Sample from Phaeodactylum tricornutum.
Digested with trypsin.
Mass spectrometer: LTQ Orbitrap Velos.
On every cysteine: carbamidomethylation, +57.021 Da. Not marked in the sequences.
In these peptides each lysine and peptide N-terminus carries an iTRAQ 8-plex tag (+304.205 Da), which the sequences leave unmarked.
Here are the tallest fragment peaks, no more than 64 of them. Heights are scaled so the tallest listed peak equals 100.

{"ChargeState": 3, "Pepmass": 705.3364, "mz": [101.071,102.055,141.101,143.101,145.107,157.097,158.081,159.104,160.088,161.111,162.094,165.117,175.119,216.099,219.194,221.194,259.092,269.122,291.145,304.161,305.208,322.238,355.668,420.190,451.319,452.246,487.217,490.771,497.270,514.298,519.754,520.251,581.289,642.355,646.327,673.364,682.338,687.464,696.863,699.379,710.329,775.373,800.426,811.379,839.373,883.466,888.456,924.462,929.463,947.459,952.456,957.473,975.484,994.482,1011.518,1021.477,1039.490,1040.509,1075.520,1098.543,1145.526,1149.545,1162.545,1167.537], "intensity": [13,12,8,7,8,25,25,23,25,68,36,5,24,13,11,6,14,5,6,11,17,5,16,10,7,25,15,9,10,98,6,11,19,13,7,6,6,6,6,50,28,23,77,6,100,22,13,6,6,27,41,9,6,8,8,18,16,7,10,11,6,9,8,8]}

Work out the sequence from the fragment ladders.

The precursor ion at m/z 705.3364 carries charge 3+, so its neutral mass is 2112.987 Da.

Start at 19.018 (water plus a proton) and follow the y series from the C-terminus:
y1 175.119: +156.101 = R
y2 304.161: +129.042 = E
y4 514.298: +210.137 = possibly L/I + P (order not shown)
y5 642.355: +128.057 = Q
y6 699.379: +57.024 = G
y7 800.426: +101.047 = T
y8 947.459: +147.033 = M(+15.99)
y9 1075.520: +128.061 = Q
y10 1162.545: +87.025 = S
What remains between the final y ion and the whole peptide (MH+)? 951.45 = an unresolved gap

Series: b; read from: N-terminus; start: a proton (1.007):
b1 452.246: +451.239 = M(+15.99) with the terminal +304.21
b2 581.289: +129.043 = E
b3 710.329: +129.040 = E
b4 839.373: +129.044 = E
b5 952.456: +113.083 = L/I
b6 1039.490: +87.034 = S
b7 1167.537: +128.047 = Q

These singly charged ions give only part of the sequence: M[+15.9949]EEELSQM[+15.9949]TGQ[gap 210.137]ER. Read L as L or I.

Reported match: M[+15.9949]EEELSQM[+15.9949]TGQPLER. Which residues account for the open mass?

- PL: calculated 210.137, observed 210.137
The whole peptide comes to 2112.997 Da, against 2112.987 measured.

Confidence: 99%
Labelled peaks:
101.071: Imm-Q
102.055: Imm-E
175.119: y1
216.099: int(SQ)
259.092: int(EE)
304.161: y2
452.246: b1
497.270: y4-NH3
514.298: y4
581.289: b2
642.355: y5
682.338: a3
699.379: y6
710.329: b3
775.373: b4-CH4SO
800.426: y7
811.379: a4
839.373: b4
883.466: y8-CH4SO
888.456: b5-CH4SO
924.462: a5
947.459: y8
952.456: b5
1011.518: y9-CH4SO
1021.477: b6-H2O
1039.490: b6
1075.520: y9
1145.526: y10-NH3
1149.545: b7-H2O
1162.545: y10
1167.537: b7